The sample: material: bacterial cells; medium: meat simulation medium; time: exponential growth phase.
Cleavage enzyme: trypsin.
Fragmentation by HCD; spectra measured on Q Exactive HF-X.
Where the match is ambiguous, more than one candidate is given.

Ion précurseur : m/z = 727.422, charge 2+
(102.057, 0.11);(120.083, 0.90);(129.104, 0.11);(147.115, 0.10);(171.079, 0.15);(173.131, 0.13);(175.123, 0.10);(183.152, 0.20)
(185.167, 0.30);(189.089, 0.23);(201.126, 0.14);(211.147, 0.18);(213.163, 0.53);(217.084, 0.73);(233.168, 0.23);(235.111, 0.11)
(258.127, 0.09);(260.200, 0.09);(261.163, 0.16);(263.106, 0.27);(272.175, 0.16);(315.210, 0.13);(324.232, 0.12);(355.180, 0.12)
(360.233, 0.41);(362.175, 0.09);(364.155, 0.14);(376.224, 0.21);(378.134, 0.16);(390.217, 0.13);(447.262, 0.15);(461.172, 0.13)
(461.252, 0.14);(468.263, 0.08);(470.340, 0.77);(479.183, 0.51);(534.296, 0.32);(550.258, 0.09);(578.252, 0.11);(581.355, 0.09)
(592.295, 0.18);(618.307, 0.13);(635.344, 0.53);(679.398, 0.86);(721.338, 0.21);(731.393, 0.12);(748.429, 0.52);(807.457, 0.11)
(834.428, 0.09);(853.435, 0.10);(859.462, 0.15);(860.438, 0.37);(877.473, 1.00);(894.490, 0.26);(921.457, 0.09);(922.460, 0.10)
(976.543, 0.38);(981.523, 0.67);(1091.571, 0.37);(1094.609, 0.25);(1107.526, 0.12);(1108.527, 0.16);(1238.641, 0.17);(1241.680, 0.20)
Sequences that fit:
- VLFISSQPGGPVPR	very strong, 99%
Mods: none
Molecular formula: C67H108N18O18
Theoretical neutral mass: 1452.8089 Da
Matched intensity: 30%
Backbone bonds with an ion: 8 of 13
Neutral mass: 1452.829 Da
Residues whose order the peaks leave open: V1-L2, P8-V12
Fragment ions: 120.083 -> imm. F, 679.398 -> y7, 981.523 -> y10, 213.163 -> b2, 360.233 -> b3, 185.167 -> a2, 894.490 -> y9, 1094.609 -> y11, 1241.680 -> y12, 272.175 -> y2, 807.457 -> y8, 175.123 -> y1
Further peaks fit a co-eluting peptide: TDFDVELTSAGTAK/2 at m/z 727.86, with 147.115 -> y1, 217.084 -> b2, 364.155 -> b3, 376.224 -> y4, 447.262 -> y5, 479.183 -> b4, 534.296 -> y6, 578.252 -> b5, 635.344 -> y7, 748.429 -> y8, 877.473 -> y9, 976.543 -> y10, 1091.571 -> y11, 1238.641 -> y12